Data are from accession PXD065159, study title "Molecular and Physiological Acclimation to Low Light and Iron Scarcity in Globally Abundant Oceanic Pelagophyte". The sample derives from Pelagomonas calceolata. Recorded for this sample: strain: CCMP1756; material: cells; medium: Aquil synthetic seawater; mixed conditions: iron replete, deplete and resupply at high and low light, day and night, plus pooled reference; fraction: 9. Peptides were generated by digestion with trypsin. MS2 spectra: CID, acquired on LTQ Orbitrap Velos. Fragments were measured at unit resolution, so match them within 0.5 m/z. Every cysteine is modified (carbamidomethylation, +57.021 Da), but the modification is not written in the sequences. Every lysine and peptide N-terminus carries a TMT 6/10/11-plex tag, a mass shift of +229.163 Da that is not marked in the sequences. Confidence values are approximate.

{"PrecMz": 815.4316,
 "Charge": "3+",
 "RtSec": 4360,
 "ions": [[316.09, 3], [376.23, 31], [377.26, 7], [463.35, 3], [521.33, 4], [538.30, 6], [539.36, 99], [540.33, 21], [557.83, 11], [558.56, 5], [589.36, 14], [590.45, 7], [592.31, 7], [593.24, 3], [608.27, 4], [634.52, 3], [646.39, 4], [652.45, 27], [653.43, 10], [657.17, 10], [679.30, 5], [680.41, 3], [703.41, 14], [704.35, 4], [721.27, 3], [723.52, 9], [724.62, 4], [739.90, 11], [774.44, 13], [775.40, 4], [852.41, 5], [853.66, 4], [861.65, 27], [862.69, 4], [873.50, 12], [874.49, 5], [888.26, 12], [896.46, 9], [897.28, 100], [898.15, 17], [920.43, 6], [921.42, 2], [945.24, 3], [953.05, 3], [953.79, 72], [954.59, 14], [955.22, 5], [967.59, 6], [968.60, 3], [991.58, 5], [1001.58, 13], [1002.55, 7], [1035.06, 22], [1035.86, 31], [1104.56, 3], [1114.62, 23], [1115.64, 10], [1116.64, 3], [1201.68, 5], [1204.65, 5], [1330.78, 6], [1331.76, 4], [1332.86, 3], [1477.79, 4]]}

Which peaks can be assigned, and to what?
376.23: y1; 539.36: y2; 652.45: y3; 723.52: y4; 967.59: y6; 589.36: b3; 646.39: b4; 703.41: b5; 873.50: b7; 1001.58: b8; 1201.68: b10; 1477.79: b12; 861.65: b14²⁺; 897.28: b15²⁺; 953.79: b16²⁺; 1035.06: b17²⁺; 521.33: y2-H2O; 634.52: y3-H2O; 592.31: b10-H2O²⁺; 774.44: a6; 557.83: b9²⁺ or y7²⁺; 1114.62: y7 or b9; 377.26: y1 isotope; 540.33: y2 isotope; 590.45: b3 isotope; 653.43: y3 isotope; 704.35: b5 isotope; 724.62: y4 isotope; 874.49: b7 isotope; 968.60: y6 isotope; 1002.55: b8 isotope

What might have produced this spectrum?
DLMGGVAQLSEFDEALYK
Conf.: 0.99

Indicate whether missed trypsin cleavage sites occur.
Missed cleavages: none.

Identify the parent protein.
serine--tRNA ligase (PCAL00307_LOCUS6665, A0A7S3ZR42), residues 266 to 283; the same sequence is also encoded elsewhere (other genes: 1).